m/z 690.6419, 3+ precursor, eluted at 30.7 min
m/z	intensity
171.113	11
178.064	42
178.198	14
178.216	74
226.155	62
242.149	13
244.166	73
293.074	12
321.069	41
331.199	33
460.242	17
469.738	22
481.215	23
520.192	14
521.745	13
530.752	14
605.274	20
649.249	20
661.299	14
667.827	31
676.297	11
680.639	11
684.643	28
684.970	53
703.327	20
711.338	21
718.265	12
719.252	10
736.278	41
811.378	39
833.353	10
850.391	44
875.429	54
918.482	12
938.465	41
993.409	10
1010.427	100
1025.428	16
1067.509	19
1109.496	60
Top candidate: C[+57.0215]C[+57.0215]KAESPKVC[+57.0215]FNEESPK - 0.99
Calculated monoisotopic mass: 2068.9016 Da; Share of listed intensity explained: 71%; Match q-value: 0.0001; Source protein: Alpha-albumin (EGK_15801, G7MT38); Protein positions: 577-593; Species: Macaca mulatta; Observed mass: 2068.904 Da; Residues whose order the peaks leave open: A4-E5, P7-K8, N12-E13, P16-K17
Assigned peaks: 226.155 y2-H2O; 244.166 y2; 293.074 a2; 321.069 b2; 331.199 y3; 460.242 y4; 481.215 b8^2; 521.745 b9-H2O^2; 530.752 b9^2; 649.249 b5; 667.827 y11^2; 684.643 precursor-H2O^3; 684.970 precursor-NH3^3; 703.327 y6; 711.338 y12^2; 718.265 b6-H2O; 719.252 b6-NH3; 736.278 b6; 811.378 y14^2; 850.391 y7; 875.429 y15^2; 993.409 y8-NH3; 1010.427 y8; 1109.496 y9

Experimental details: The sample under study is from Macaca mulatta. The sample: material: depleted plasma; health: cortical injury of primary motor cortex; time: 14 days after injury (before second infusion). Proteins were cut into peptides with trypsin. Instrument: Orbitrap Fusion Lumos, HCD.